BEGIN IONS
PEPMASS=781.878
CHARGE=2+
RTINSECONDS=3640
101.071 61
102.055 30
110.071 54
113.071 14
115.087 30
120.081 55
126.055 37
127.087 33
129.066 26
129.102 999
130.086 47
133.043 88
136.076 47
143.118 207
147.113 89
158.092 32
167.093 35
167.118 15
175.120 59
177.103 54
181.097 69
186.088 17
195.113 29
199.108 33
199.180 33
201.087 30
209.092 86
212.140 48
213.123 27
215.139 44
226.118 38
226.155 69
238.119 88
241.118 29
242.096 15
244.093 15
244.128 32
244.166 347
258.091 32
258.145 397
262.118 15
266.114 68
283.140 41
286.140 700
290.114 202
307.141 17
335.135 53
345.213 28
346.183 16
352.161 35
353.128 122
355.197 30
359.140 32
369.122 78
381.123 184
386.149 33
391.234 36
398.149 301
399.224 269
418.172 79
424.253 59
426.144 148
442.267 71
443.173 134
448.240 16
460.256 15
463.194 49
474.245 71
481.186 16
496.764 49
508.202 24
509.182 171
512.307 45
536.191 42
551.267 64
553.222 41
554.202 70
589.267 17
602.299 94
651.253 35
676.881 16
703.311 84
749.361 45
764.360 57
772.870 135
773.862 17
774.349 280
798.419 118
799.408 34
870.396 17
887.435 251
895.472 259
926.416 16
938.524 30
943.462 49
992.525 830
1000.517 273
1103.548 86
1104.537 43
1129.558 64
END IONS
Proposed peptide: (cam)-QPC(cam)QPPPVC(cam)PTPK
Estimated probability: 75%
Neutral mass: 1561.741 Da
Annotation:
- imm(Q), 101.071
- y1-H2O, 129.102
- y1-NH3, 130.086
- imm(C(cam)), 133.043
- y1, 147.113
- a1, 158.092
- b1, 186.088
- y2-H2O, 226.155
- y2, 244.166
- b2-NH3, 266.114
- b2, 283.140
- y3, 345.213
- C(cam)PT internal, 359.140
- PC(cam)Q internal, 386.149
- PPPV internal, 391.234
- y4-H2O, 424.253
- b3-NH3, 426.144
- y4, 442.267
- b3, 443.173
- y8^2+, 448.240
- y9^2+, 496.764
- PPPVC(cam) internal, 551.267
- b4-H2O, 553.222
- b4-NH3, 554.202
- y5, 602.299
- b5-NH3, 651.253
- prec-H2O^2+, 772.870
- y7, 798.419
- y8, 895.472
- y9, 992.525
- y10-NH3, 1103.548

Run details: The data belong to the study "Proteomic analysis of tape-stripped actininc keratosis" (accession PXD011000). The sample was obtained from Homo sapiens. Experimental condition: material: skin stratum corneum (tape strip); clinical group: actinic keratosis lesion. Peptides were generated by digestion with trypsin. Measured on Q Exactive (HCD).